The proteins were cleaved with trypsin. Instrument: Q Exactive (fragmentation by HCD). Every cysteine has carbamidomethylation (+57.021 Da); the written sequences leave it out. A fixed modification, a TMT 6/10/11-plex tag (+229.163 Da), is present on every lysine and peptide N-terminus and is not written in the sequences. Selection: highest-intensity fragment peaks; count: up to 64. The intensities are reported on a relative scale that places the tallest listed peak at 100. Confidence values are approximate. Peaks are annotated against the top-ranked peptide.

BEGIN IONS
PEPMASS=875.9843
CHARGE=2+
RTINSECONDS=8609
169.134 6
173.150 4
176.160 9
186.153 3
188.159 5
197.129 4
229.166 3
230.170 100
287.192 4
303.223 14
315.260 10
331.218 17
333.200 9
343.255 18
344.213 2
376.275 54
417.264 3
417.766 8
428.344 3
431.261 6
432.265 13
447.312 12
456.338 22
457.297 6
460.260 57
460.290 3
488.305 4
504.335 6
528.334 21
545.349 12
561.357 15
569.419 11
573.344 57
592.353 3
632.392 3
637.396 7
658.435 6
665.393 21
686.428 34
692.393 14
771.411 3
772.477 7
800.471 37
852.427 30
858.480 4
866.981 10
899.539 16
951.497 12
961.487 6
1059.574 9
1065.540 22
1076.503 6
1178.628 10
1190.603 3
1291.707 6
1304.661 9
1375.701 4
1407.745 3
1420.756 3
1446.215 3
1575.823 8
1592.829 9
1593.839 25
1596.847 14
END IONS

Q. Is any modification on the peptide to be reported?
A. Nope.

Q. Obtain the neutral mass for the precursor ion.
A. Neutral mass = 2 × (m/z − 1.00728) = 1749.954 Da.

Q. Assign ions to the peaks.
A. y(1) at 376.28, y(2) at 447.31, y(3) at 561.36, y(4) at 692.39, y(5) at 852.43, y(6) at 951.50, y(7) at 1065.54, y(8) at 1178.63, y(9) at 1291.71, y(10) at 1420.76, b(1) at 331.22, b(2) at 460.26, b(3) at 573.34, b(4) at 686.43, b(5) at 800.47, b(6) at 899.54, b(7) at 1059.57, b(8) at 1190.60, b(9) at 1304.66, b(10) at 1375.70, a(1) at 303.22, a(2) at 432.27, a(3) at 545.35, a(4) at 658.44, a(5) at 772.48, prec-18^2 at 866.98, tag ion at 230.17

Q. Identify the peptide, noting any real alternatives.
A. TELLNVCMNAK
Chance of being right: 99%
Other candidates: none

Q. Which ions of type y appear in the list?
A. y1, y2, y3, y4, y5, y6, y7, y8, y9 and y10.